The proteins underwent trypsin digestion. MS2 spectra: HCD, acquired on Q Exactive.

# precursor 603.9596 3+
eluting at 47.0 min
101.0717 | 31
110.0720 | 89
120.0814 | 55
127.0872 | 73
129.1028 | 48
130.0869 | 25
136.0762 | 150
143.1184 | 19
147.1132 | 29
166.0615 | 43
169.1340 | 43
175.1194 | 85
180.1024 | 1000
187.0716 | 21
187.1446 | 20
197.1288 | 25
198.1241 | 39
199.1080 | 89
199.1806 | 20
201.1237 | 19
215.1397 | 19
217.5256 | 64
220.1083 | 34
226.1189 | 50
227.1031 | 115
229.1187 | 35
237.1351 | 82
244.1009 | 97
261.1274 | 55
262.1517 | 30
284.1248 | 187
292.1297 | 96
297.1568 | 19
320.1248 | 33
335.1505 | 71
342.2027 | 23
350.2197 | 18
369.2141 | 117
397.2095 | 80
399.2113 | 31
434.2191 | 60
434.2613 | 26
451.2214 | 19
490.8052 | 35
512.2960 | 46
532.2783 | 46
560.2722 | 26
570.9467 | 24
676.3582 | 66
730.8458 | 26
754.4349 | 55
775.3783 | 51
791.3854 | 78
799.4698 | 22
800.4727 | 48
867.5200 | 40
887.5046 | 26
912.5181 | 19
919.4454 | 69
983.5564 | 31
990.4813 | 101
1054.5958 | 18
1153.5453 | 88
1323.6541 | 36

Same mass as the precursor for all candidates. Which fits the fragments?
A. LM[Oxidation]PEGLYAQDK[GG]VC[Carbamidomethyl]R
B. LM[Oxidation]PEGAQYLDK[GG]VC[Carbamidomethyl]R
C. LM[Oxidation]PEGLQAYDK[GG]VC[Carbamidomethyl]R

A
b and y ions matched in the spectrum: 11 for A, 8 for B and 9 for C.

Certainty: high
Peak assignments: [(101.07, "immonium Q"), (136.08, "immonium Y"), (175.12, "y1"), (197.13, "b2-CH4SO"), (261.13, "b2"), (284.12, "int(PEG)"), (335.15, "y2"), (397.21, "int(PEGL)"), (434.22, "y3"), (451.22, "y6-H2O++"), (560.27, "int(PEGLY)"), (676.36, "y4"), (775.38, "y12++"), (791.39, "y5"), (919.45, "y6"), (990.48, "y7"), (1153.55, "y8"), (1323.65, "y10")]